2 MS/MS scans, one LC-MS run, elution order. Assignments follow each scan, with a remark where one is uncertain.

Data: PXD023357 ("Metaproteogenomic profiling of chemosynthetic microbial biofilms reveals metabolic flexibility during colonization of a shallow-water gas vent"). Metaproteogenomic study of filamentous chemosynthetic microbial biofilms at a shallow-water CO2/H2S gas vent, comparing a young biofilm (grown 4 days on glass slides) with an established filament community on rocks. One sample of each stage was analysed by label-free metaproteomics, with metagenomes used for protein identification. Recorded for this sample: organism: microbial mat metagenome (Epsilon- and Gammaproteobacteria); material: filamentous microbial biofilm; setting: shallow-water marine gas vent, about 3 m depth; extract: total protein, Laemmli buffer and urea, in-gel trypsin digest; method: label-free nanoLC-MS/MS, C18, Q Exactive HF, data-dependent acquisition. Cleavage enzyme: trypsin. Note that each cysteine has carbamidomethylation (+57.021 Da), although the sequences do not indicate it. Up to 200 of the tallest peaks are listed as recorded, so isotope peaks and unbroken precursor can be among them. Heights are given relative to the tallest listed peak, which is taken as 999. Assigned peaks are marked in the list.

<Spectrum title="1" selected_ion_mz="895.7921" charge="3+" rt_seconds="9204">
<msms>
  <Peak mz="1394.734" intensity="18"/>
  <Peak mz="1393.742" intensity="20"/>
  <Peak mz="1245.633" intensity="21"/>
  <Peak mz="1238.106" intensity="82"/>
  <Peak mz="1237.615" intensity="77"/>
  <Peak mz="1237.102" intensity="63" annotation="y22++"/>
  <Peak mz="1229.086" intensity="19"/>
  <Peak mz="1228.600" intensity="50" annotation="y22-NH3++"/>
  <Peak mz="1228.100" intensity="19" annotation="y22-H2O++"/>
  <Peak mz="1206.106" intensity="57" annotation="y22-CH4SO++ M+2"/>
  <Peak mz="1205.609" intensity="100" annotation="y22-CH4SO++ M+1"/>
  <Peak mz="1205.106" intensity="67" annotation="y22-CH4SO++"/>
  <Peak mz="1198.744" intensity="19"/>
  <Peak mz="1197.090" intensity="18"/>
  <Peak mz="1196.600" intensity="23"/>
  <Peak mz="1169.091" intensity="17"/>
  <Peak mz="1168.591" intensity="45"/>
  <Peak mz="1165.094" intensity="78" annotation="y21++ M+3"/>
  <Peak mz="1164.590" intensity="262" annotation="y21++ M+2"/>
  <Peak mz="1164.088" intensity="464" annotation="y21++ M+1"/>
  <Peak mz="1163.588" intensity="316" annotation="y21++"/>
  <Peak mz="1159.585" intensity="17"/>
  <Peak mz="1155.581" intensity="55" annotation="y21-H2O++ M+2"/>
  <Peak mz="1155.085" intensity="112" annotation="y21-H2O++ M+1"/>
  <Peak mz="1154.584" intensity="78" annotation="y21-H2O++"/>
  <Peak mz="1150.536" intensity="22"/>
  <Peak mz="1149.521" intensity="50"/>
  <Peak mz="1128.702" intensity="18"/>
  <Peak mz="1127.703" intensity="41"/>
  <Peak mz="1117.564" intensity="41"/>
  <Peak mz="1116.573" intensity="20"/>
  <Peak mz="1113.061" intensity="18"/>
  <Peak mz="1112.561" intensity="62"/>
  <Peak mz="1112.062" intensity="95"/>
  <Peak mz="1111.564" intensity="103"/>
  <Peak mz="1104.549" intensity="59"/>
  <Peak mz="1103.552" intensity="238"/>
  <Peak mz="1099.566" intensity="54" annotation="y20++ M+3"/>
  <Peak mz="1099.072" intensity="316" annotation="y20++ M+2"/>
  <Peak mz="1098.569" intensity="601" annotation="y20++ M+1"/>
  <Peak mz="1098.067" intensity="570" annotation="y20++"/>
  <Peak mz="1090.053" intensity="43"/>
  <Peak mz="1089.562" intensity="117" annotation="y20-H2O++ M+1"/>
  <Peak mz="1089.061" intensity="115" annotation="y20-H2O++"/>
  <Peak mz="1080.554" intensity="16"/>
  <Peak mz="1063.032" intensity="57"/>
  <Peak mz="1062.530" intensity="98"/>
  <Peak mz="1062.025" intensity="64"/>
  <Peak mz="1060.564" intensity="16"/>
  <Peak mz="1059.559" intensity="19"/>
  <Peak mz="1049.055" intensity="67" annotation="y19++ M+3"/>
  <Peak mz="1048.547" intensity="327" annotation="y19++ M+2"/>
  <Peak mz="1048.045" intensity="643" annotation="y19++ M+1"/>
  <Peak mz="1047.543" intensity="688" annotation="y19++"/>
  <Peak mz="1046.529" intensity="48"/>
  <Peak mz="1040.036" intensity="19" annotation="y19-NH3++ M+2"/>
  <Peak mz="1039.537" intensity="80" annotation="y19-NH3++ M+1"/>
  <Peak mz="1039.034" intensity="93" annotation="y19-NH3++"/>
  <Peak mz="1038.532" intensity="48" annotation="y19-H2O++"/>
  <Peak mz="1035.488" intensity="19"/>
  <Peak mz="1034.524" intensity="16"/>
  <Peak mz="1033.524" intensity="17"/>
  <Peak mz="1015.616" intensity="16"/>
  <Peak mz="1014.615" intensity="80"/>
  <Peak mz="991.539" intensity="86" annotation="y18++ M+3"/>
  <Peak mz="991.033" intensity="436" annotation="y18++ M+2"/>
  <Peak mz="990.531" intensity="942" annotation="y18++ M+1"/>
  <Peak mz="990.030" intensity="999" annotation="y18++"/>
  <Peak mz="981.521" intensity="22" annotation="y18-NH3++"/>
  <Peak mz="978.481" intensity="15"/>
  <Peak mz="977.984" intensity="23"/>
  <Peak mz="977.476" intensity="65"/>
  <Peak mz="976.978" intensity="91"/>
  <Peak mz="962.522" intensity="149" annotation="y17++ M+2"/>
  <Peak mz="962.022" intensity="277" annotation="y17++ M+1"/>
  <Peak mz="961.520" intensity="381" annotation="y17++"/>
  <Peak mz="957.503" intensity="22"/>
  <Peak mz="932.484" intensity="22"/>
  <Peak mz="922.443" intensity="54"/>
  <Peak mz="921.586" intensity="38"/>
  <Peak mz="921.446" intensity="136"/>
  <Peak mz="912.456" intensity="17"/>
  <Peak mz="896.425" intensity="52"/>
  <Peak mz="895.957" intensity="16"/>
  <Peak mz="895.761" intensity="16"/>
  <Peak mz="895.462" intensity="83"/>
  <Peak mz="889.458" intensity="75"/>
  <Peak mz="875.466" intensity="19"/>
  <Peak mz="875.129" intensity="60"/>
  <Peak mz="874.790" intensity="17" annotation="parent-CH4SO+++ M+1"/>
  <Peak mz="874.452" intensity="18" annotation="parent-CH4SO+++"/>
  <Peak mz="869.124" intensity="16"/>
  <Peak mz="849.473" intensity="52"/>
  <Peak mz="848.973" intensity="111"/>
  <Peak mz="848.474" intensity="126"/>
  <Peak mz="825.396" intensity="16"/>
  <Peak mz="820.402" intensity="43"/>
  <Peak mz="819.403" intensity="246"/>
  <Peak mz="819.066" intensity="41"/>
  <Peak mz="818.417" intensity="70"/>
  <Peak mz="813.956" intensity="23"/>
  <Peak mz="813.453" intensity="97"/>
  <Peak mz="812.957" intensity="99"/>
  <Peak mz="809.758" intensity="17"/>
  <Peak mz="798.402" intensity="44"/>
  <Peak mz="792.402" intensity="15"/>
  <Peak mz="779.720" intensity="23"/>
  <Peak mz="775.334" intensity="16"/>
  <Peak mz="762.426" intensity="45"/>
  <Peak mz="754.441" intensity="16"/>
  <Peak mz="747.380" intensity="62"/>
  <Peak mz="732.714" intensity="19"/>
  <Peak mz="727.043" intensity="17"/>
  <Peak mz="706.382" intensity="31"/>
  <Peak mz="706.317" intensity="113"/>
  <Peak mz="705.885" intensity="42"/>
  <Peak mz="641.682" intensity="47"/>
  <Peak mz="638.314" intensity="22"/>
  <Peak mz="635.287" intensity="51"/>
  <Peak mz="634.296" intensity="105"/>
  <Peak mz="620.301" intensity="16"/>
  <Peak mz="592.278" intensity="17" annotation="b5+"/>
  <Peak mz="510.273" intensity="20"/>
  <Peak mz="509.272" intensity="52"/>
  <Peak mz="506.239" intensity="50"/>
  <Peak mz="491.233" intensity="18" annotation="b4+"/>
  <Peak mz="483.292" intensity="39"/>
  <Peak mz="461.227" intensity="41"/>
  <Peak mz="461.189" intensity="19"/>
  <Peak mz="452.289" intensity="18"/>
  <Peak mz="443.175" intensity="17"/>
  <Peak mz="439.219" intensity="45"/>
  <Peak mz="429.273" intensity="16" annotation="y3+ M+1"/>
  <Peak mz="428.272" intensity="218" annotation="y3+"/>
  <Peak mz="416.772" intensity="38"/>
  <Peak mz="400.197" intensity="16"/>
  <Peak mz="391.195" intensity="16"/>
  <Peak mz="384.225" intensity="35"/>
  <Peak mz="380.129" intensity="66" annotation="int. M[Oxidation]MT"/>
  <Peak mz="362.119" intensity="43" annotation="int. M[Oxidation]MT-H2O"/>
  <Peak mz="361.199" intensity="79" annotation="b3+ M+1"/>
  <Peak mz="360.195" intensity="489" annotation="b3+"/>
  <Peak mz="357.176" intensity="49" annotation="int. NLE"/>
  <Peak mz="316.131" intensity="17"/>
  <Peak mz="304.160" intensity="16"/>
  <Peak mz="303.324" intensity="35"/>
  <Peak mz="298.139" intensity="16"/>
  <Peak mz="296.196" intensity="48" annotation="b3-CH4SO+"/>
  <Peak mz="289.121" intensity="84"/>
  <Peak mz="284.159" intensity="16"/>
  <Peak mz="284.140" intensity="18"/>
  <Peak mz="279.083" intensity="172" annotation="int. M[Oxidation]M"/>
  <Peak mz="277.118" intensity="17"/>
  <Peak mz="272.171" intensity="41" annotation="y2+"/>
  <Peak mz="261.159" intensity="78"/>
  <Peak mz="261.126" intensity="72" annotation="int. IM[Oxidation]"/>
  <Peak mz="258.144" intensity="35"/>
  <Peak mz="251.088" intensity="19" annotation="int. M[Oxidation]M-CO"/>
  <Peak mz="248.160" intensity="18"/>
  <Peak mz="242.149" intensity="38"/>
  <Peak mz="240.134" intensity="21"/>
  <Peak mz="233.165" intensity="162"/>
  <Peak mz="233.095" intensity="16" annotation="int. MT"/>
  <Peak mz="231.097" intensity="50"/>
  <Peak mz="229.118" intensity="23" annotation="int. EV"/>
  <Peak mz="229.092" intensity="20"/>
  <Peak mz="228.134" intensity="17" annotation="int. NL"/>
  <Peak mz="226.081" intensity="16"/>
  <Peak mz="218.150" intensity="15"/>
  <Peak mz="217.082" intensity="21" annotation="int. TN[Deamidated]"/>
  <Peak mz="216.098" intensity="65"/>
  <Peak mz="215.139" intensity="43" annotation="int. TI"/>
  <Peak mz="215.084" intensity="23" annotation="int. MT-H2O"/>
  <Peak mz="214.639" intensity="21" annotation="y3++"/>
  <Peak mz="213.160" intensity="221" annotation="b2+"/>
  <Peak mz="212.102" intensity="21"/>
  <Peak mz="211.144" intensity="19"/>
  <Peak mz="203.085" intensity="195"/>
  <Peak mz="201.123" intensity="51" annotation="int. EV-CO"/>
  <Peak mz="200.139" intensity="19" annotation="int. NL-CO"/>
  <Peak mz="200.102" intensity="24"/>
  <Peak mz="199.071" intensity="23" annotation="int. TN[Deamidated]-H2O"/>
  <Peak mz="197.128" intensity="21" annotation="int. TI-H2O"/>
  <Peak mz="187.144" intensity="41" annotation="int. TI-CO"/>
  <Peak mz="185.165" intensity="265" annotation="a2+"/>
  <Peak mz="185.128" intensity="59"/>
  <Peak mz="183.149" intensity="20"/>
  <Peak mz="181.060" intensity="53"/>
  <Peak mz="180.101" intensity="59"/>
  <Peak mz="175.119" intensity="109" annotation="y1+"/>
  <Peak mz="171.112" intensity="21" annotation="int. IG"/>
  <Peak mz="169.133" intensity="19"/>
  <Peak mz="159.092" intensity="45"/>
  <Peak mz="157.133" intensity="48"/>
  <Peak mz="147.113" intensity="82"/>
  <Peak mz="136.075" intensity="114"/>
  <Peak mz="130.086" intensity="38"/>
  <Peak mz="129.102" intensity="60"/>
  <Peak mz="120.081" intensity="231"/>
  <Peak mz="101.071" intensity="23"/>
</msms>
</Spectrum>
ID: VIM[Oxidation]MTN[Deamidated]GPDATIGEILEVNLERPR 90%
PTMs: oxidation on M3 and deamidation on N6
Bonds covered: 9 of 23
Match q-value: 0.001

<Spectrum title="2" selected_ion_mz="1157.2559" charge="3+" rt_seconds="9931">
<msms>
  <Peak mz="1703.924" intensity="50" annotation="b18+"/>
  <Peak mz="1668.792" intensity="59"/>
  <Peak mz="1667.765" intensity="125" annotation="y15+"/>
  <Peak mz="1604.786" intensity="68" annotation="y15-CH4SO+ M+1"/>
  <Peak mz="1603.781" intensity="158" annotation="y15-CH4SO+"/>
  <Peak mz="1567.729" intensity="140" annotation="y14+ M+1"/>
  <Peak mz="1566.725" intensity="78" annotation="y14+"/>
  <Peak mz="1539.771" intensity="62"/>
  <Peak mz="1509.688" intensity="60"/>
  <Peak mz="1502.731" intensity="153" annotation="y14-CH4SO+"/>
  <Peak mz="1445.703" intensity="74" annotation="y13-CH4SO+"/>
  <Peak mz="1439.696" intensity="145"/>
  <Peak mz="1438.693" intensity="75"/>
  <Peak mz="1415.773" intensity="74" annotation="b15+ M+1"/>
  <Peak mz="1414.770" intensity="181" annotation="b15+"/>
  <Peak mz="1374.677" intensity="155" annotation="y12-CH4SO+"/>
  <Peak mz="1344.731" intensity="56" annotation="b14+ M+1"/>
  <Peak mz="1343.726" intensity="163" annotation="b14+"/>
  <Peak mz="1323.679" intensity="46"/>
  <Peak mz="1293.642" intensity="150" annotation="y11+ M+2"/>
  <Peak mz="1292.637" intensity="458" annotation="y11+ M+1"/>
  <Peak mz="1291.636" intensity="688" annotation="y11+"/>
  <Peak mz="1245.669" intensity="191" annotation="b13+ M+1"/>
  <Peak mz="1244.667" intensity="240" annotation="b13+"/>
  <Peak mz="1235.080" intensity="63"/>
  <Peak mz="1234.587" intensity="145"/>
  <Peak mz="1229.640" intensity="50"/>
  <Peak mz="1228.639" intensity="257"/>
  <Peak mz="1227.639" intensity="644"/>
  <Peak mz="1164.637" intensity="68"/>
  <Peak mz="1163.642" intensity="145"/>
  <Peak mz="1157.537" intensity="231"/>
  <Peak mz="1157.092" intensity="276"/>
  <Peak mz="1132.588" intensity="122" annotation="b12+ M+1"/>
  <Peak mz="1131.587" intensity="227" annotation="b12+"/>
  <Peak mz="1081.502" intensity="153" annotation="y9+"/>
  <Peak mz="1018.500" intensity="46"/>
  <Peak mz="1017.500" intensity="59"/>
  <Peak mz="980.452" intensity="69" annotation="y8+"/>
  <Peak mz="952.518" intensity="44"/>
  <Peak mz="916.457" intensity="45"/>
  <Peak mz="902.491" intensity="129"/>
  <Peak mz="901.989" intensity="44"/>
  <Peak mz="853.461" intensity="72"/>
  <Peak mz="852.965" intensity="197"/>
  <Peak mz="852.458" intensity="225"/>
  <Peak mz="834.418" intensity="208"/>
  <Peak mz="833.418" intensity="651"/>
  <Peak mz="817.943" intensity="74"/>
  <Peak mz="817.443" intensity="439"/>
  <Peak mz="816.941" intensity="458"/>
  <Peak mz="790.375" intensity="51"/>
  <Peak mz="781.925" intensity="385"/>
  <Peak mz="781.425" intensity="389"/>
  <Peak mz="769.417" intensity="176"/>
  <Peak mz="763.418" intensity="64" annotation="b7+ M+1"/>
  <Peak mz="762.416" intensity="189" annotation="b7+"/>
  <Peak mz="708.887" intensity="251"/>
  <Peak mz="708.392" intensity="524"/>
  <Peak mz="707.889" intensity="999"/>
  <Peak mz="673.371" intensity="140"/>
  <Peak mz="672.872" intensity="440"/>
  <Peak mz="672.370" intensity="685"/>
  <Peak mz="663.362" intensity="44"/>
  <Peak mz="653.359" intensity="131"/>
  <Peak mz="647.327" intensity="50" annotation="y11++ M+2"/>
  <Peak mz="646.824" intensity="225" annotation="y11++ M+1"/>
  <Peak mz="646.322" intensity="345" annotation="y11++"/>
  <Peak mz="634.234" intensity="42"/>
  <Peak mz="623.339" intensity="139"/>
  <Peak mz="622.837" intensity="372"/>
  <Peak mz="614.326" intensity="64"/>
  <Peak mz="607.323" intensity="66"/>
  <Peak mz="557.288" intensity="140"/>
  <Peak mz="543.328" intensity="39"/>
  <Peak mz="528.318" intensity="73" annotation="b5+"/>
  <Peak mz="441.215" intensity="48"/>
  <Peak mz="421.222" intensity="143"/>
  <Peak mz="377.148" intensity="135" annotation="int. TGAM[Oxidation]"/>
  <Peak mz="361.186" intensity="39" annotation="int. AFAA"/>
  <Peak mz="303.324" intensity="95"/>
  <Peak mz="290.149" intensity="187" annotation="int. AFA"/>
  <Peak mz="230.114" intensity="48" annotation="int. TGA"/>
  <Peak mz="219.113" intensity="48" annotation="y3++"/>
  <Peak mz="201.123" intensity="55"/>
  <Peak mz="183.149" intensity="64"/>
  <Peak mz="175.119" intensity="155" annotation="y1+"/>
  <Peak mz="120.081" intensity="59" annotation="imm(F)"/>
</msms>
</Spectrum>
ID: PFIGISFPAGSGLVAFAAVTGAM[Oxidation]PLTMPESVM[Dioxidation]VR 15% or FPIGISFPAGSGLVAFAAVTGAM[Oxidation]PLTM[Dioxidation]PESVMVR 15% or FPIGISFPAGSGLVAFAAVTGAM[Oxidation]PLTMPESVM[Dioxidation]VR 10%